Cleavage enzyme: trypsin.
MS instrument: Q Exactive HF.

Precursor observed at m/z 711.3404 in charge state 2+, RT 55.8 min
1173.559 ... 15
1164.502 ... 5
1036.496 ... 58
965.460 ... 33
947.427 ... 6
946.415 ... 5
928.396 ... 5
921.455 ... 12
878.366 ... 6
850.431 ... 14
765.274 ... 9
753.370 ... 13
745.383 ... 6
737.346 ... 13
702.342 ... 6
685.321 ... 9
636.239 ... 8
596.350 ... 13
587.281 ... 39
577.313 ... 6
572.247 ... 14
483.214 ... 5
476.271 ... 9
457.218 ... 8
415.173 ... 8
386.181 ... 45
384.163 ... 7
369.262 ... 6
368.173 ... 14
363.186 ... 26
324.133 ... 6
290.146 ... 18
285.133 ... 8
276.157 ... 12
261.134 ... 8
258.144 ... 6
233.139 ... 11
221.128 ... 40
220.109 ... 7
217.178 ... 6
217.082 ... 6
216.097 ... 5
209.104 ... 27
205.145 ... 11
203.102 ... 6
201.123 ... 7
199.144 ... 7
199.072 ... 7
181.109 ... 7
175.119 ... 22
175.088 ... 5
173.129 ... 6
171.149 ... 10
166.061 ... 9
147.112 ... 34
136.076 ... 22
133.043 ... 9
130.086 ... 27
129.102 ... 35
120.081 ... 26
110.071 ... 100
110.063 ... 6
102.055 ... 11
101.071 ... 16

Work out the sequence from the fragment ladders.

The precursor appears at m/z 711.3404 with charge 2+; its neutral mass is 1420.666 Da.

Take water plus a proton (19.018) as the start and read the y series from the C-terminus:
y1 147.112: +128.094 = K
y2 276.157: +129.045 = E
y3 363.186: +87.029 = S
y4 476.271: +113.085 = L/I
y5 577.313: +101.042 = T
y6 737.346: +160.033 = C(+57.02)
y7 850.431: +113.085 = L/I
y8 965.460: +115.029 = D
y9 1036.496: +71.036 = A
y10 1173.559: +137.063 = H
Last y ion to whole peptide (MH+): 248.11 = a gap that could be F + T

The b ions, taken from the N-terminus, build up from a proton (1.007):
b 386.181: +385.174 = an unresolved gap
b 457.218: +71.037 = A
b 572.247: +115.029 = D
b 685.321: +113.074 = L/I
b 946.415: +261.094 = a gap that could be C(+57.02) + T, or F + N, or M(+15.99) + N

These singly charged ions give only part of the sequence: [248.11 Da]HADLC(cam)TLSEK. L stands for leucine or isoleucine, which have the same mass.

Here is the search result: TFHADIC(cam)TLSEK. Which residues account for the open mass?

248.11 Da is TF, whose residues add up to 248.116.
Calculated mass 1420.666 Da; observed 1420.666 Da.

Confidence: secure, 99%
Fragment annotation: E immonium 102.06; H immonium 110.07; F immonium 120.08; y1-18 129.10; y1-17 130.09; C(cam) immonium 133.04; y1 147.11; LS-28 internal 173.13; HA-28 internal 181.11; SE-18 internal 199.07; LS internal 201.12; HA internal 209.10; SE internal 217.08; a2 221.13; y2-18 258.14; y2 276.16; FH internal 285.13; y3 363.19; b3-18 368.17; b3 386.18; b4 457.22; y4 476.27; b5 572.25; y5 577.31; y10^2+ 587.28; b6 685.32; precursor-18^2+ 702.34; y6 737.35; y7 850.43; b8-18 928.40; b8 946.42; b8 iso1 947.43; y8 965.46; y9 1036.50; y10 1173.56